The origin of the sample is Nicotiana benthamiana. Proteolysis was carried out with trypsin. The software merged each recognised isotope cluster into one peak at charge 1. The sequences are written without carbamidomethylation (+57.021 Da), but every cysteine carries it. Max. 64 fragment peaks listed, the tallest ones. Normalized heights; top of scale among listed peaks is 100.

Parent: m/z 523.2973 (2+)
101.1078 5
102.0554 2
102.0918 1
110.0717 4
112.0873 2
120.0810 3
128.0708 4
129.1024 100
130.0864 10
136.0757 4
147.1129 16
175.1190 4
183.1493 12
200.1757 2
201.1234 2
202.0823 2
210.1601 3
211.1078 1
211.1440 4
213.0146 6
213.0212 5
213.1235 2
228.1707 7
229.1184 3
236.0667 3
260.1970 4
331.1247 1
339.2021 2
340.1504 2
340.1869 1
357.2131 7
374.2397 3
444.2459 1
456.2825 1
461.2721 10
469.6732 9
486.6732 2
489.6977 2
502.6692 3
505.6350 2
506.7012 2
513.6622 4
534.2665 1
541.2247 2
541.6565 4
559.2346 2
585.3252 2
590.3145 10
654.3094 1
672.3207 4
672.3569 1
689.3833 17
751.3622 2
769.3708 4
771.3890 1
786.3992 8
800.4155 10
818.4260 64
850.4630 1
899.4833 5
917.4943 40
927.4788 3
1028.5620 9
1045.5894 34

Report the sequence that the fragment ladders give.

The precursor ion (m/z 523.2973, charge 2+) has a neutral mass of 1044.580 Da.

With water plus a proton (19.018) as the starting point, the y ladder from the C-terminus reads:
y1 147.1129: +128.0951 = K
y2 260.1970: +113.0841 = L/I
y3 374.2397: +114.0427 = N
y4 461.2721: +87.0324 = S
y5 590.3145: +129.0424 = E
y6 689.3833: +99.0688 = V
y7 818.4260: +129.0427 = E
y8 917.4943: +99.0683 = V
Going from the last y ion to the whole peptide (MH+): 128.09 = K

b-ion series, N-terminus onward, starting at 1.007 (a proton):
b2 228.1707: +227.1634 = a gap that may be K + V (this step gives no order)
b3 357.2131: +129.0424 = E
b4 456.2825: +99.0694 = V
b5 585.3252: +129.0427 = E
b6 672.3569: +87.0317 = S
b7 786.3992: +114.0423 = N
b8 899.4833: +113.0841 = L/I
Last b ion to whole peptide (MH+, less water): 128.09 = K

So the match is KVEVESNIK, and its mass works out to 1044.582 Da. Note that the steps do not separate L from I.

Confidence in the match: very strong, 99%
Peak assignments:
- y(1), 147.1129
- y(2), 260.1970
- y(3), 374.2397
- y(4), 461.2721
- y(5), 590.3145
- y(6), 689.3833
- y(7), 818.4260
- y(8), 917.4943
- b(2), 228.1707
- b(3), 357.2131
- b(4), 456.2825
- b(5), 585.3252
- b(6), 672.3569
- b(7), 786.3992
- b(8), 899.4833
- y(1)-H2O, 129.1024
- y(1)-NH3, 130.0864
- y(4)-NH3, 444.2459
- y(7)-H2O, 800.4155
- b(2)-H2O, 210.1601
- b(2)-NH3, 211.1440
- b(3)-H2O, 339.2021
- b(3)-NH3, 340.1869
- b(7)-NH3, 769.3708
- a(1), 101.1078
- a(2), 200.1757
- prec, 1045.5894
- internal VE-CO, 201.1234
- internal SN, 202.0823
- internal VE-H2O, 211.1078
- internal VE, 229.1184
- internal ESN, 331.1247
- immonium E, 102.0554